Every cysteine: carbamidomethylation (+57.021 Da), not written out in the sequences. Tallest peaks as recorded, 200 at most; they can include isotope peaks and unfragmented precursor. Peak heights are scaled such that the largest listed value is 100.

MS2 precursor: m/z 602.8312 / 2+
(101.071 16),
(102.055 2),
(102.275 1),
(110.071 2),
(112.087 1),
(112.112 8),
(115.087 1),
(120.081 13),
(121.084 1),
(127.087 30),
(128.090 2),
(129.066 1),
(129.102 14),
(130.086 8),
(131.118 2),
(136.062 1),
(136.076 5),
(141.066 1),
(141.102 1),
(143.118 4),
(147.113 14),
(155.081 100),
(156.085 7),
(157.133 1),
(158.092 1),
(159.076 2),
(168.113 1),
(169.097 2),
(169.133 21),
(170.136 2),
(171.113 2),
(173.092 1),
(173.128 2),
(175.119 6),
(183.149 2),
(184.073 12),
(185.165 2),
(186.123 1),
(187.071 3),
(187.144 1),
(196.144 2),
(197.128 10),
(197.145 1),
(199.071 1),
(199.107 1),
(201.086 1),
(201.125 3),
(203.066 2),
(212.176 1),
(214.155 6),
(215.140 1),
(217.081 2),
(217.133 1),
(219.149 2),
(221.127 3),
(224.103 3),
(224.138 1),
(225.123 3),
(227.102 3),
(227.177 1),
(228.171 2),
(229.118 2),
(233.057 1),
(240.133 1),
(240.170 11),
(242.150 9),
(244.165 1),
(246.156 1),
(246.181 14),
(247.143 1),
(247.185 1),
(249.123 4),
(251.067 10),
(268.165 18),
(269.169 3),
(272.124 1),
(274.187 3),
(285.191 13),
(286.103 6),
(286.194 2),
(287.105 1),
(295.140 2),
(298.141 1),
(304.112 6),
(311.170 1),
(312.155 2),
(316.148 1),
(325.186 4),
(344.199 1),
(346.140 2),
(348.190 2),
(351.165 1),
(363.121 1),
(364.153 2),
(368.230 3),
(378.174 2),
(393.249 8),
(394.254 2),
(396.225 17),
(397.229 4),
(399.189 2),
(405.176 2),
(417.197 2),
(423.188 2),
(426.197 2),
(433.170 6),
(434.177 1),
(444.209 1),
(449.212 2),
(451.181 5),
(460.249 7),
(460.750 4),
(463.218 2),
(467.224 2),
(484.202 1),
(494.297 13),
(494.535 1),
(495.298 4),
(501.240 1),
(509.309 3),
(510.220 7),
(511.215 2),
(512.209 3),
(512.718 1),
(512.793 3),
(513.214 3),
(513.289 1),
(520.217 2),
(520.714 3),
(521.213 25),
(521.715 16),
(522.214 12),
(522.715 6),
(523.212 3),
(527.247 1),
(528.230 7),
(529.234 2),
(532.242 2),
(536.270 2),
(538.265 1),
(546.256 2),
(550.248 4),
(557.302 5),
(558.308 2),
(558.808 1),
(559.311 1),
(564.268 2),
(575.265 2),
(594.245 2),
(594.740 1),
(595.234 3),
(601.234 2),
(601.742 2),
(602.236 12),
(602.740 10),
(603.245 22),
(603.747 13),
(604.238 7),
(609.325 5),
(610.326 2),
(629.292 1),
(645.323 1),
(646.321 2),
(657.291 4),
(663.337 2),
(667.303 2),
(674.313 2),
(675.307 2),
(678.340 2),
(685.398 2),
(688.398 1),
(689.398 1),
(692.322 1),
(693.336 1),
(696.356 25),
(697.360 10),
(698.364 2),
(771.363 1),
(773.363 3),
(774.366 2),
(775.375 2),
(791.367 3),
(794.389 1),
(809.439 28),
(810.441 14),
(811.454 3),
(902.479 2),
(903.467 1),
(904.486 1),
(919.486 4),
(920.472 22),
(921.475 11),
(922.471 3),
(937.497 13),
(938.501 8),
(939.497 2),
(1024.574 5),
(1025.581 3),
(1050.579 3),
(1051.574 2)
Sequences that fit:
#1 [Delta:H(2)C(2)]-AGIQLSDTFVK (prob. 0.90)
Calculated monoisotopic mass: 1203.6499 Da
Precursor mass error: -1.7 ppm
Cleavages seen: 9 of 10
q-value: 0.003
Source protein: Glyceraldehyde-3-phosphate dehydrogenase (D9Q98_008926, A0A9D4YTN3)
Position in protein: 301-311
Precursor neutral mass: 1203.648 Da
Order not shown by the fragments: A1-G2
Annotation:
101.071 Imm-Q
120.081 Imm-F
121.084 Imm-F 13C
127.087 a(2)
128.090 a(2) 13C
129.102 y(1)-H2O
130.086 y(1)-NH3
143.118 internal GI-CO
147.113 y(1)
155.081 b(2)
156.085 b(2) 13C
171.113 internal GI
173.128 internal LS-CO
199.071 internal DT-H2O
201.125 internal LS
203.066 internal SD
214.155 internal IQ-CO
217.081 internal DT
219.149 internal FV-CO
221.127 internal TF-CO
228.171 y(2)-H2O
240.170 a(3)
242.150 internal IQ
246.181 y(2)
247.143 internal FV
247.185 y(2) 13C
249.123 internal TF
268.165 b(3)
269.169 b(3) 13C
286.103 internal SDT-H2O
287.105 internal SDT-H2O 13C
298.141 internal LSD-H2O
304.112 internal SDT
316.148 internal LSD
348.190 internal TFV
368.230 a(4)
393.249 y(3)
394.254 y(3) 13C
396.225 b(4)
397.229 b(4) 13C
417.197 internal LSDT
444.209 internal QLSD
451.181 internal SDTF
460.249 y(8)-H2O++
460.750 y(8)-H2O++ 13C
463.218 internal DTFV
494.297 y(4)
495.298 y(4) 13C
509.309 b(5)
609.325 y(5)
610.326 y(5) 13C
678.340 y(6)-H2O
696.356 y(6)
697.360 y(6) 13C
698.364 y(6) 13C2
809.439 y(7)
810.441 y(7) 13C
919.486 y(8)-H2O
920.472 y(8)-NH3
921.475 y(8)-NH3 13C
922.471 y(8)-NH3 13C2
937.497 y(8)
938.501 y(8) 13C
939.497 y(8) 13C2
1050.579 y(9)
1051.574 y(9) 13C

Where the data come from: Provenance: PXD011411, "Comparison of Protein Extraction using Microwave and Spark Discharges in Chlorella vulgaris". Sample source (organism): Chlorella vulgaris. Sample conditions: material: whole cells; treatment: spark discharge; extract: pellet; time: directly processed. Digested with trypsin. Fragmentation: HCD; instrument: Q Exactive.